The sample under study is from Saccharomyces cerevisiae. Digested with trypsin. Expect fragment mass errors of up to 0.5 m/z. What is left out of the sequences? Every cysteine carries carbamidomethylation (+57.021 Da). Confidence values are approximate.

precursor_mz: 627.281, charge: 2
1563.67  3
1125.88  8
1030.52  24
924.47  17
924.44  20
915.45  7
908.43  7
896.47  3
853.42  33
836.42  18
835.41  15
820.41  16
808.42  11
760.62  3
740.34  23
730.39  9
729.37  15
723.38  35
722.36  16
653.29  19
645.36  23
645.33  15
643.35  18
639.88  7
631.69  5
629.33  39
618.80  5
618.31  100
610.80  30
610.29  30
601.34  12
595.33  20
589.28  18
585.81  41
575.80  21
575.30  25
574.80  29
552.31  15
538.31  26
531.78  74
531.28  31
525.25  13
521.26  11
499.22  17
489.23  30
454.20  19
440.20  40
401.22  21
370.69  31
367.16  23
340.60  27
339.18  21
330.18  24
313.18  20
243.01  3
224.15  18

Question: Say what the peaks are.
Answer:
330.18  y3
401.22  y4
601.34  y6
729.37  y7
915.45  y9
339.18  b3
454.20  b4
525.25  b5
653.29  b6
740.34  b7
370.69  b7^2
853.42  b8
924.44  b9
531.28  b10^2
313.18  y3-NH3
722.36  b7-H2O
835.41  b8-H2O
836.42  b8-NH3
896.47  a9
574.80  b11^2 or y11-H2O^2
618.31  precursor-H2O^2
730.39  y7+i

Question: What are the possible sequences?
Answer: SHNDAQSIAHSS (prob. 99%)